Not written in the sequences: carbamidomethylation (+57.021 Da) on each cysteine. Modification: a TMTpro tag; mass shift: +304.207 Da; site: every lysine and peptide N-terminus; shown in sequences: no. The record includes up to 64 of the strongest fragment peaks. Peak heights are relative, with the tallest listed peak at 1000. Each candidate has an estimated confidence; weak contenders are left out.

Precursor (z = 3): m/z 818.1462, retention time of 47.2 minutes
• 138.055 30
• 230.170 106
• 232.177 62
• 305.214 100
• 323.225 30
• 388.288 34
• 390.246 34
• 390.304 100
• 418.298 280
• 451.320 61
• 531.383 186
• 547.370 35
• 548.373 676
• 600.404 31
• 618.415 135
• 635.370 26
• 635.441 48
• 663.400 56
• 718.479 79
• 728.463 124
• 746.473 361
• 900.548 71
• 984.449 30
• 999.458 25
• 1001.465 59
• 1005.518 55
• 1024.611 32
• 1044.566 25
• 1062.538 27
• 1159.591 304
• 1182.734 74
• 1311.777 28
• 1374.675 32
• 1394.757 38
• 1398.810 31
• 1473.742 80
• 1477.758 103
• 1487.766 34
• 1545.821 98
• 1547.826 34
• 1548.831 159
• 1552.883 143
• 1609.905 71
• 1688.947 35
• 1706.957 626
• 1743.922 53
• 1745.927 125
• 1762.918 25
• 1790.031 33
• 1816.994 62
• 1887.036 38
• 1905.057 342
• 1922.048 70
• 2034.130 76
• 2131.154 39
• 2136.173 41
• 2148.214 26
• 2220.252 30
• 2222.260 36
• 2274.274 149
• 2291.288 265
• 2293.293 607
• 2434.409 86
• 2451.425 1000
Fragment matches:
  451.320 y1 +K
  548.373 y2 +P
  663.400 y3 +D
  1182.734 y5 +SK
  1311.777 y6 +E
  1398.810 y7 +S
  1552.883 y9 +PG
  1609.905 y10 +G
  1706.957 y11 +P
  1922.048 y13 +SQ
  418.298 b1 +I
  531.383 b2 +I
  618.415 b3 +S
  746.473 b4 +Q
  900.548 b6 +PG
  1790.031 b12
  1905.057 b13 +D
  1688.947 y11-H2O
  1816.994 y12-H2O
  600.404 b3-H2O
  728.463 b4-H2O
  1887.036 b13-H2O
  390.304 a1
  718.479 a4
  635.370 int(SKD)
  305.214 tag ion
Peptide call: IISQPGPGSESKDPK, very strong, 99%
Mods: only the fixed ones | Error: +0.5 ppm | Organism: Rattus norvegicus

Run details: The sample was taken from Rattus norvegicus. Sample conditions: material: hippocampus; time: aged (70 weeks old at start); tmt mix: ethanol gavage and water gavage rats; fraction: 9. Digestion protease: trypsin. MS instrument: Q Exactive HF.